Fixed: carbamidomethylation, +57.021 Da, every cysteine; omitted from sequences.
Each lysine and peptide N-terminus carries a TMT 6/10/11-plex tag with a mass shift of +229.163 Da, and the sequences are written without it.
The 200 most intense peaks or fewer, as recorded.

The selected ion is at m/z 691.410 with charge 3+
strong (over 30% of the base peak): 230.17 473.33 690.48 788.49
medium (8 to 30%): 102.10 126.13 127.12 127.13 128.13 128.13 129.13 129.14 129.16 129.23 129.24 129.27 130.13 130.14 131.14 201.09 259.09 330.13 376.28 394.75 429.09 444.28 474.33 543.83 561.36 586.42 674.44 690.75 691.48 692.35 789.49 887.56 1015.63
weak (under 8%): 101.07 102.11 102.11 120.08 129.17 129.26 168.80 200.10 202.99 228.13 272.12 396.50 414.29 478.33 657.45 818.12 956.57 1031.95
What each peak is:
376.28 y1
473.33 y2
586.42 y3
657.45 y4
414.29 b2
561.36 b3
674.44 b4
788.49 b5
887.56 b6
200.10 internal QA
201.09 internal AE
228.13 internal LN
259.09 internal EE
272.12 internal AAE
330.13 internal AEE
101.07 imm(Q)
120.08 imm(F)
230.17 cleaved tag
126.13 tag reporter
127.12 tag reporter
127.13 tag reporter
128.13 tag reporter
128.13 tag reporter
129.13 tag reporter
129.14 tag reporter
130.13 tag reporter
130.14 tag reporter
131.14 tag reporter
474.33 y2 13C
789.49 b5 13C
Possible peptides:
  LAFLNVQAAEEALPK, confident, 99%
Modified residues: only the fixed ones | Formula: C90[13C]8H160N20[15N]2O26 | Theoretical neutral mass: 2071.2083 Da | Protein match: Glycerol-3-phosphate dehydrogenase, mitochondrial (Gpd2, P35571) | Residues the ladder does not order: L1-A2, Q7-E11

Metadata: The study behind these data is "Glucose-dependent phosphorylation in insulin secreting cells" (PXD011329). Organism of origin: Rattus norvegicus. Sample conditions: strain: INS-1E; material: cell lysate; medium: Krebs-Ringer bicarbonate HEPES buffer; multiplexed conditions: high glucose 16.7 mM and low glucose 2.5 mM at 5, 30 and 60 min. The proteins were cleaved with trypsin. For these measurements the instrument was LTQ Orbitrap Elite.